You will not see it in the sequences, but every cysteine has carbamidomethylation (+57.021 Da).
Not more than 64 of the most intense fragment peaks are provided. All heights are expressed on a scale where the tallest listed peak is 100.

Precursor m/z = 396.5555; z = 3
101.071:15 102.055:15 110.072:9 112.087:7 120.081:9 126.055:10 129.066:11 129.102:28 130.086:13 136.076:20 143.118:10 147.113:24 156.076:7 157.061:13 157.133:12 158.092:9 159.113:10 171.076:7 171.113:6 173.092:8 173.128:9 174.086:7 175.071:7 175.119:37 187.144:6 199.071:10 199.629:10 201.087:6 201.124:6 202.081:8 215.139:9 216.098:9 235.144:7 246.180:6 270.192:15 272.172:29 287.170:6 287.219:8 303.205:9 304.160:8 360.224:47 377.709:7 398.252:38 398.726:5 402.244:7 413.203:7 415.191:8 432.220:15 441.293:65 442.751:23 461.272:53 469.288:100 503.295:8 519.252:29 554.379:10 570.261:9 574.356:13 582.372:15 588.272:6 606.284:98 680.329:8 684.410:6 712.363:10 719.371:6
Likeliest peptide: RLQALSSQER (high)
Modified residues: none
Molecular formula: C48H86N18O17
Theoretical neutral mass: 1186.6418 Da
Precursor error: +2.4 ppm
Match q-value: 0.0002
Neutral mass: 1186.645 Da
Peak labels: 101.071 (immonium Q), 102.055 (immonium E), 112.087 (immonium R-NH3), 157.061 (int. SS-H2O), 158.092 (y1-NH3), 173.128 (int. LS-CO), 175.071 (int. SS), 175.119 (y1), 199.629 (b3^2), 201.124 (int. LS), 216.098 (int. SQ), 235.144 (b4^2), 270.192 (b2), 304.160 (y2), 398.252 (b3), 415.191 (y3-NH3), 432.220 (y3), 441.293 (a4), 442.751 (b8^2), 469.288 (b4), 519.252 (y4), 554.379 (a5), 582.372 (b5), 588.272 (y5-H2O), 606.284 (y5), 719.371 (y6)

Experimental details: In terms of species, the sample is from Nicotiana benthamiana. Conditions of this sample: material: leaf GFP affinity capture eluate; extract: GFP-Trap pull-down, in-gel trypsin digest. The digest was prepared with trypsin. Note that the instrument was Q Exactive.